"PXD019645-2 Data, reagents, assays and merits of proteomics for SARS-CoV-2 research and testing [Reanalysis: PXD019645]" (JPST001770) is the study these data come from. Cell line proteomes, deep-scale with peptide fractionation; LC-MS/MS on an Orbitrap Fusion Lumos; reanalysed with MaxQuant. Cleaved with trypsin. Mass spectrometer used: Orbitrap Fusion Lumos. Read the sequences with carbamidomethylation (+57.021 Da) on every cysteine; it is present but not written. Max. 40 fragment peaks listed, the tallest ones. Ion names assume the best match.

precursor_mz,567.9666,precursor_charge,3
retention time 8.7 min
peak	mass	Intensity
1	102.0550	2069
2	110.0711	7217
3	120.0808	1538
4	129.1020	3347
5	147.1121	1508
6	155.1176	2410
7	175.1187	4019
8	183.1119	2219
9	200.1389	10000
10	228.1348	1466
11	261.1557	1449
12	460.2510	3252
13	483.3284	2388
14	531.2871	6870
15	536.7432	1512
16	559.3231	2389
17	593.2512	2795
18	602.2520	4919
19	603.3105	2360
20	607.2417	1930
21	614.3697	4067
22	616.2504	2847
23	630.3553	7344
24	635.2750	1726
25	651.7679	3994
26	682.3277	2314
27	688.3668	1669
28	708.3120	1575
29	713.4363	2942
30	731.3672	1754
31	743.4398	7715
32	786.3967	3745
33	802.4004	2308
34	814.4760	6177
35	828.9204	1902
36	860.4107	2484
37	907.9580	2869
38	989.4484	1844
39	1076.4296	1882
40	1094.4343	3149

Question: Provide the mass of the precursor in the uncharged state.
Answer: The m/z less the proton mass (1.00728), all multiplied by 3, is 1700.878 Da.

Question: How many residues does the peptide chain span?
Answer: 14 residues.

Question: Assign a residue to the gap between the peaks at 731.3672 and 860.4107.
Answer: Peak-to-peak difference 129.0435; matches glutamate (E), residue mass 129.0426.

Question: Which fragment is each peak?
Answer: {"y(1)+ +K": 147.1121, "y(2)+ +N": 261.1557, "y(5)+ +DNL": 603.3105, "y(6)+ +Q": 731.3672, "y(7)+ +E": 860.4107, "y(8)+ +E": 989.4484, "b(4)+": 483.3284, "b(5)+ +M": 614.3697, "b(6)+ +V": 713.4363, "y(1)-H2O+": 129.1020, "immonium E": 102.0550}

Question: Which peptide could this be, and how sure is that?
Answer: KLQLMVEEQDNLNK
Confidence in the match: high

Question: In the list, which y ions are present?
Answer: y1, y2, y5, y6, y7 and y8.